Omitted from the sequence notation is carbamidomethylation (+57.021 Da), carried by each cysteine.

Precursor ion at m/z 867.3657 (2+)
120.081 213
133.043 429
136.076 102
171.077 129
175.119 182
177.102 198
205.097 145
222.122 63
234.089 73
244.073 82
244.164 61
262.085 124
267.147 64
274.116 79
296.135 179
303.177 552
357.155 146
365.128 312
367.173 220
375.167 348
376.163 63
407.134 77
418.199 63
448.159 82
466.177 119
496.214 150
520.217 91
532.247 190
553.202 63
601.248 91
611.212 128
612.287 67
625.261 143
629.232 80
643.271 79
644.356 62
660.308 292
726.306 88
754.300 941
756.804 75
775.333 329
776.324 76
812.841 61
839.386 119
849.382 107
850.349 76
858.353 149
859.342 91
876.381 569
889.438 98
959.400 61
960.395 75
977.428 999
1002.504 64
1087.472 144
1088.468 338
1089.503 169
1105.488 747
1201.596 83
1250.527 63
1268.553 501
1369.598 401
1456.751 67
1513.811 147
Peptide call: GFCTYQTTDQNDQR [99%]
Modifications: only the fixed ones
Chemical formula: C70H104N22O28S
Precursor mass error: +3.3 ppm
Matched intensity: 61%
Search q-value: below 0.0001
Stretches of unproven order: G1-F2, N11-D12
Fragment ions: 120.081 -> imm F, 133.043 -> imm C(cam), 136.076 -> imm Y, 175.119 -> y1, 177.102 -> a2, 205.097 -> b2, 234.089 -> internal CT-CO, 244.073 -> internal CT-H2O, 262.085 -> internal CT, 303.177 -> y2, 365.128 -> b3, 466.177 -> b4, 532.247 -> y4, 660.308 -> y5, 756.804 -> y12-NH3++, 775.333 -> y6, 858.353 -> b7, 876.381 -> y7, 959.400 -> b8, 960.395 -> y8-NH3, 977.428 -> y8, 1087.472 -> y9-H2O, 1088.468 -> y9-NH3, 1105.488 -> y9, 1268.553 -> y10, 1369.598 -> y11

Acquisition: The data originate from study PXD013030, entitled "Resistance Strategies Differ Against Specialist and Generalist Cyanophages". Sample conditions: organism: Synechococcus; treatment: cyanophage infection. The enzyme used for digestion was trypsin. Which instrument and fragmentation? Q Exactive and HCD.